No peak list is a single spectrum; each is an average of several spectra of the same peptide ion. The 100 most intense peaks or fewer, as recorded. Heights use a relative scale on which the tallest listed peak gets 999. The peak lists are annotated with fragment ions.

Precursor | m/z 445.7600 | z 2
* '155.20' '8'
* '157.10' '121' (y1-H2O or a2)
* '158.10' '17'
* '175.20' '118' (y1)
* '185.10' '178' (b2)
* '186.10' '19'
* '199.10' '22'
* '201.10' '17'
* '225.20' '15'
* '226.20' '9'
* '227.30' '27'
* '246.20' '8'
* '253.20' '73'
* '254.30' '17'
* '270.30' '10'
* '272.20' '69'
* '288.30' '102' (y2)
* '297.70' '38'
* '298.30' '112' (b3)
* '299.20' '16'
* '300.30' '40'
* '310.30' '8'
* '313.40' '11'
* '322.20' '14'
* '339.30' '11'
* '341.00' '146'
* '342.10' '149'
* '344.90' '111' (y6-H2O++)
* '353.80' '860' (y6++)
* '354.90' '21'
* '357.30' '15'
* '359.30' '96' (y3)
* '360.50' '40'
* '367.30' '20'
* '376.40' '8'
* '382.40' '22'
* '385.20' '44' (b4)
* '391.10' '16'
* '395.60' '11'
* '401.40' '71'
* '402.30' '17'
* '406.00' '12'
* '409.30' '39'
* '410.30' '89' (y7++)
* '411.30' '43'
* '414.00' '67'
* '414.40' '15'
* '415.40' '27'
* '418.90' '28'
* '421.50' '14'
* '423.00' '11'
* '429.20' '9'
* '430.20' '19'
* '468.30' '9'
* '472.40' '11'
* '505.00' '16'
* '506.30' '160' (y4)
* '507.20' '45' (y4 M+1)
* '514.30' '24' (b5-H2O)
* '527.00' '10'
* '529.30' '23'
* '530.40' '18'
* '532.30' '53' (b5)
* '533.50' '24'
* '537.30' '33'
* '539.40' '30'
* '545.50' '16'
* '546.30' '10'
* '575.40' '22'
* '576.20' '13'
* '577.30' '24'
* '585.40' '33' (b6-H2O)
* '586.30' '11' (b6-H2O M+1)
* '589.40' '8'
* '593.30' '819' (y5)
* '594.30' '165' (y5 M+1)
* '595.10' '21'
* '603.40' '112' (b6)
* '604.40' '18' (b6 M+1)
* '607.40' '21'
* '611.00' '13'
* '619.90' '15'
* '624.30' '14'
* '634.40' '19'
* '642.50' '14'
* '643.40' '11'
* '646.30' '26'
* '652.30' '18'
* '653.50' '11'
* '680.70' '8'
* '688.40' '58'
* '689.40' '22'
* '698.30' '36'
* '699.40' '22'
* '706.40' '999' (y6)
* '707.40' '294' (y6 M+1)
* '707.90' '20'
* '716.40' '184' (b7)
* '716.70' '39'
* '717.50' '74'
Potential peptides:
- ALLSM[Oxidation]AIR (very high)
Chemical formula: C38H71N11O11S; Calculated monoisotopic mass: 889.5055 Da; Share of listed intensity explained: 70%; From protein: Phosphoenolpyruvate synthase (ppsA, P23538); Residues: 732-739; Species: Escherichia coli; Residues the ladder does not order: none

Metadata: Taxon: Escherichia coli. Dissociation method: CID. Low-resolution MS/MS; allow 0.5 m/z on fragment masses.